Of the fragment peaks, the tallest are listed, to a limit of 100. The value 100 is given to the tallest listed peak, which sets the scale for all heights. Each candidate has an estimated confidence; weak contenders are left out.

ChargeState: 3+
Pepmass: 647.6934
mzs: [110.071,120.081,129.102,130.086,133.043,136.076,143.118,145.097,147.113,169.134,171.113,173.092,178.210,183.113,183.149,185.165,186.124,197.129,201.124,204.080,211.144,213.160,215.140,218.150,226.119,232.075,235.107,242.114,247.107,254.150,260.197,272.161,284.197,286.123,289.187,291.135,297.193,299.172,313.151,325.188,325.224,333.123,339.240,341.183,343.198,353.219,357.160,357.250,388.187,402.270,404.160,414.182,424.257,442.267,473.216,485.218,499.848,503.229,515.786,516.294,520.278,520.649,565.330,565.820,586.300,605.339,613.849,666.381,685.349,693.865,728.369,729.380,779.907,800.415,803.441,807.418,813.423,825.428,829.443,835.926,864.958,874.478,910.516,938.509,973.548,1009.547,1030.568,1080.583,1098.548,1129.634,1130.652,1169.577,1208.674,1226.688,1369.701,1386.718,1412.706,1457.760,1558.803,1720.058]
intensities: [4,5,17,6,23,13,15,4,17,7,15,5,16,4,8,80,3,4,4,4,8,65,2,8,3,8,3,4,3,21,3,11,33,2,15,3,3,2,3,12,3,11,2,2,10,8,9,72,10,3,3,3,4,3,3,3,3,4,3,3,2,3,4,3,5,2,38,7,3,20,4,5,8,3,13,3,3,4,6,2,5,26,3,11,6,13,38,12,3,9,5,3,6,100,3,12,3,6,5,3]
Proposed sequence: IVAVTAC(cam)PVGVAHTYIAAK
Estimated confidence: 0.99
Chemical formula: C88H145N23O24S | Mass error: +1.6 ppm | Explained intensity: 73% | Bonds covered: 17 of 18 | Observed mass: 1940.058 Da
Labelled peaks: immonium H = 110.071, y1-H2O = 129.102, y1-NH3 = 130.086, immonium C(cam) = 133.043, immonium Y = 136.076, VA-CO internal = 143.118, y3++ = 145.097, y1 = 147.113, PV-CO internal = 169.134, VA internal = 171.113, TA internal = 173.092, a2 = 185.165, PV internal = 197.129, y2-NH3 = 201.124, AC(cam)-CO internal = 204.080, b2 = 213.160, y2 = 218.150, AC(cam) internal = 232.075, PVG internal = 254.150, y3-NH3 = 272.161, b3 = 284.197, y3 = 289.187, TAC(cam) internal = 333.123, AVTA internal = 343.198, PVGV internal = 353.219, C(cam)PV internal = 357.160, y4 = 402.270, C(cam)PVG internal = 414.182, PVGVA internal = 424.257, AHTY internal = 473.216, y10++ = 515.786, y10++ isotope = 516.294, y5 = 565.330, y12-NH3++ = 605.339, y12++ = 613.849, y6 = 666.381, y13-NH3++ = 685.349, y13++ = 693.865, y14++ = 729.380, y15++ = 779.907, y7 = 803.441, y16++ = 829.443, y17++ = 864.958, y8 = 874.478, y9 = 973.548, y10 = 1030.568, y11 = 1129.634, y11 isotope = 1130.652, y12-H2O = 1208.674, y12 = 1226.688, y13-NH3 = 1369.701, y13 = 1386.718, y14 = 1457.760, y15 = 1558.803

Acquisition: The sample under study is from Borreliella burgdorferi. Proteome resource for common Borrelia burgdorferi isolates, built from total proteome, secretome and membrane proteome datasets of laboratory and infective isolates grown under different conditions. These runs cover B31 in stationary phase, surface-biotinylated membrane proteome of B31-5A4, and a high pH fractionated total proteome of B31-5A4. Conditions of this sample: run type: fraction series; strain: B31-5A4; extract: total proteome, high pH reversed-phase fractionation; fraction: fraction 1.